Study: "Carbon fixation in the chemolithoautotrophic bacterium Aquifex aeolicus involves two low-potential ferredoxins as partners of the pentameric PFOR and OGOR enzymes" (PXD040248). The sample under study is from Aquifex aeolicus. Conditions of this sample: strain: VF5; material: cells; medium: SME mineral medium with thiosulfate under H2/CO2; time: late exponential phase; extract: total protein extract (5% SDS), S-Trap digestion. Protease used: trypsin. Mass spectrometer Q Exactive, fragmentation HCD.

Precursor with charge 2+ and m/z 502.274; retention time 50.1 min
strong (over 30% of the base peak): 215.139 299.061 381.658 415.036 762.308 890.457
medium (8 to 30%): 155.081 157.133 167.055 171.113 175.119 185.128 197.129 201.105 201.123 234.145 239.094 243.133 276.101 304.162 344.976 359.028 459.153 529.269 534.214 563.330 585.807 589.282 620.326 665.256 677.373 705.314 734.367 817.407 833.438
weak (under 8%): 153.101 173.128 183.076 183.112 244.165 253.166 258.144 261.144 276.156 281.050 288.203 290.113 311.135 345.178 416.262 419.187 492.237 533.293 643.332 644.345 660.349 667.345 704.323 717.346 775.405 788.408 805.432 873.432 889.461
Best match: IGVNSGSLEK [confident]
Backbone bonds with an ion: 6 of 9
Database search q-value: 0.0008
Organism: Aquifex aeolicus
Precursor neutral mass: 1002.533 Da
Order not fixed by the main ion series: G6-L8, E9-K10
Ions assigned:
276.156 → y2
533.293 → y5
620.326 → y6
734.367 → y7
833.438 → y8
890.457 → y9
171.113 → b2
258.144 → y2-H2O
717.346 → y7-NH3
873.432 → y9-NH3
153.101 → b2-H2O